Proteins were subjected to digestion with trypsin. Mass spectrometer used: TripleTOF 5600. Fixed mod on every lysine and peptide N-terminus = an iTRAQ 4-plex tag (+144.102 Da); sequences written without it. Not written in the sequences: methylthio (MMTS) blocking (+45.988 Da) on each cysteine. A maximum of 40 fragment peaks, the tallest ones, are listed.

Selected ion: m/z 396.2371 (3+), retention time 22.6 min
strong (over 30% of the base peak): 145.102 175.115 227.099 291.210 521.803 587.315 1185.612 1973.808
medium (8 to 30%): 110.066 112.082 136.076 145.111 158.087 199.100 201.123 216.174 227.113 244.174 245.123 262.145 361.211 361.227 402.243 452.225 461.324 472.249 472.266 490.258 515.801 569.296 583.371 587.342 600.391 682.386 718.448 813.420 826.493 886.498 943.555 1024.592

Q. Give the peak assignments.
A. 175.115 y(1), 244.174 b(1), 245.123 y(2)-NH3, 262.145 y(2), 361.211 y(3), 472.249 y(4)-H2O, 472.266 y(8)++, 490.258 y(4), 569.296 y(5)-H2O, 583.371 b(4)-NH3, 587.315 y(5), 600.391 b(4), 813.420 y(7)-NH3, 826.493 b(6)

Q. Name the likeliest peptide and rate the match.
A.
1. VLSRPEVSR: confident

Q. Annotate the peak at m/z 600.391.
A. m/z 600.391 is due to b(4), that is, the first 4 residues (VLSR), charge 1+.

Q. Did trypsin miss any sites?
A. Missed sites: 0.

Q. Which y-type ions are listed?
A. y1, y2, y3, y4, y5 and y8.